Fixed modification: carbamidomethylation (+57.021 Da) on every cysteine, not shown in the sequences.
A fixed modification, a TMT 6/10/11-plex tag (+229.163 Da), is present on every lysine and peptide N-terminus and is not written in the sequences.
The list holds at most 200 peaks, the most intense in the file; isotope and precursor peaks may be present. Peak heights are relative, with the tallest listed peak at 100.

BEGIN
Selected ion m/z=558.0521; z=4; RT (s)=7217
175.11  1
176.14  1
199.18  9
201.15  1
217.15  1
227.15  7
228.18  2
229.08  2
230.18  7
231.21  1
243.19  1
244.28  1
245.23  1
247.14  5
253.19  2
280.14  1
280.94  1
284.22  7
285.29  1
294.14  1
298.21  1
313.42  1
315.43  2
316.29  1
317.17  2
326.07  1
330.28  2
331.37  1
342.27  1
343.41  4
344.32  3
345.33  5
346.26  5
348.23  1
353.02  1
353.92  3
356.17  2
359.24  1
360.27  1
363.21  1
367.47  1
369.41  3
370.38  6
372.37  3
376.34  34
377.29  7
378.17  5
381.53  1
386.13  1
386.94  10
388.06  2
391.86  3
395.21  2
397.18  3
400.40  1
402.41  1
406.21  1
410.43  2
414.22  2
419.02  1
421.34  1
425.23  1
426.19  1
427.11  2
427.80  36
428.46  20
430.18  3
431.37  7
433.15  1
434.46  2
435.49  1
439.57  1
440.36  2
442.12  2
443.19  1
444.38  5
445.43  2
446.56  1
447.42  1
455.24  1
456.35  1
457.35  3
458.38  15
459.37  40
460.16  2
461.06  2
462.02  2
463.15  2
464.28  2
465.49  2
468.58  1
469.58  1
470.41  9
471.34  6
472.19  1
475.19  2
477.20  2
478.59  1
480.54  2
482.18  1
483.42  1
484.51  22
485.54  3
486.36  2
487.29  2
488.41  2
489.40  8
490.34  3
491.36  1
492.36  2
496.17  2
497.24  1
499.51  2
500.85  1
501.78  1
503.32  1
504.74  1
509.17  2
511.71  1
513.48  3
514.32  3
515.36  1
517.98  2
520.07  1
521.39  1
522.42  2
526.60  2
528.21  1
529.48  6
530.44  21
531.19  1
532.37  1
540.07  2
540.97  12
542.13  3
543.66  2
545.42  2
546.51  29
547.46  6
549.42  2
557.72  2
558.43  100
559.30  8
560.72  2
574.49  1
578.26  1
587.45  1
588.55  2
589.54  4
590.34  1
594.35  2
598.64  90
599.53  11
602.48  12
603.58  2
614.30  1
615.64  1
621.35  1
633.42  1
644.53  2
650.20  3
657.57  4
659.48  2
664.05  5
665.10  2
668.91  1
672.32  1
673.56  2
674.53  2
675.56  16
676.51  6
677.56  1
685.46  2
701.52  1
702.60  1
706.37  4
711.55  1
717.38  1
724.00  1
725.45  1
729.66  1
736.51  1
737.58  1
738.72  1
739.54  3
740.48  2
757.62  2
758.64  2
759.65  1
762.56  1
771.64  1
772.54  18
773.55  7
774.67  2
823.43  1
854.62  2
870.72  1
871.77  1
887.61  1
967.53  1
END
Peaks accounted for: y1 +K = 376.34 | y2 +I = 489.40 | y3 +G = 546.51 | y4 +E = 675.56 | y5 +P = 772.54 | y5^2+ = 386.94 | b2 +AA = 372.37 | b4 +VM = 602.48 | b5 +H = 739.54 | b6 +D = 854.62 | b6^2+ = 427.80 | b7^2+ +I = 484.51 | b8^2+ +L = 540.97 | b9^2+ +D = 598.64 | y3-NH3 = 529.48 | y1 M+1 = 377.29 | y2 M+1 = 490.34 | y3 M+1 = 547.46 | b4 M+1 = 603.58 | y4 M+1 = 676.51 | b5 M+1 = 740.48 | y5 M+1 = 773.55
Putative peptide: AAVMHDILDMMPEGIK (secure)
Modified residues: only the fixed ones | Molecular formula: C92[13C]8H167N21[15N]2O27S3 | Calculated monoisotopic mass: 2228.1773 Da | Error: +0.9 ppm | Share of listed intensity explained: 37% | Bond coverage: 12 of 15 | Protein match: Pre-mRNA-processing-splicing factor 8 (PRPF8, Q6P2Q9) | Protein positions: 687-702 | Measured neutral mass: 2228.179 Da

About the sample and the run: Species: Homo sapiens. Proteins were proteolysed with trypsin. These are HCD spectra acquired on Orbitrap Fusion. MS2 resolution: low (0.5 m/z tolerance).